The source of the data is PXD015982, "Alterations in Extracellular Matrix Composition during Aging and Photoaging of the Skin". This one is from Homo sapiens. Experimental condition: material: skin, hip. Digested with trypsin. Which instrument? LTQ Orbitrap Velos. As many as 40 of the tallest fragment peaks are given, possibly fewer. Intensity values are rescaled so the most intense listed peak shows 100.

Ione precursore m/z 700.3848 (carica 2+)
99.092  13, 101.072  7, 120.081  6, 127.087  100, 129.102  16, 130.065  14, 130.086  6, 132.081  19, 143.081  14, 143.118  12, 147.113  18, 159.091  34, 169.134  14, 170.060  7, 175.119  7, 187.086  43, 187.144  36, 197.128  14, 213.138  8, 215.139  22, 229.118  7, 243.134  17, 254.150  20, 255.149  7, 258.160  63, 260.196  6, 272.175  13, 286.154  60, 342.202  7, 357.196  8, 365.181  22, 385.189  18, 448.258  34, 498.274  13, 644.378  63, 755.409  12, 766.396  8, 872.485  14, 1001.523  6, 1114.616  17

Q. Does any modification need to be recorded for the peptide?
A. No reportable modification.

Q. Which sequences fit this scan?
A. VWLEVEPVGMLK
Probability: 98%
Could also be: -

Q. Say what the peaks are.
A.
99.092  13 ?, 101.072  7 ?, 120.081  6 ?, 127.087  100 ?, 129.102  16 y(1)-H2O, 130.065  14 ?, 130.086  6 y(1)-NH3, 132.081  19 ?, 143.081  14 ?, 143.118  12 ?, 147.113  18 y(1), 159.091  34 immonium W, 169.134  14 int(PV-CO), 170.060  7 ?, 175.119  7 ?, 187.086  43 ?, 187.144  36 ?, 197.128  14 int(PV), 213.138  8 ?, 215.139  22 int(LE-CO), 229.118  7 int(EV), 243.134  17 int(LE), 254.150  20 int(PVG), 255.149  7 ?, 258.160  63 a(2), 260.196  6 y(2), 272.175  13 ?, 286.154  60 b(2), 342.202  7 int(LEV), 357.196  8 ?, 365.181  22 ?, 385.189  18 int(PVGM), 448.258  34 y(4), 498.274  13 int(PVGML), 644.378  63 y(6), 755.409  12 y(7)-H2O, 766.396  8 ?, 872.485  14 y(8), 1001.523  6 y(9), 1114.616  17 y(10)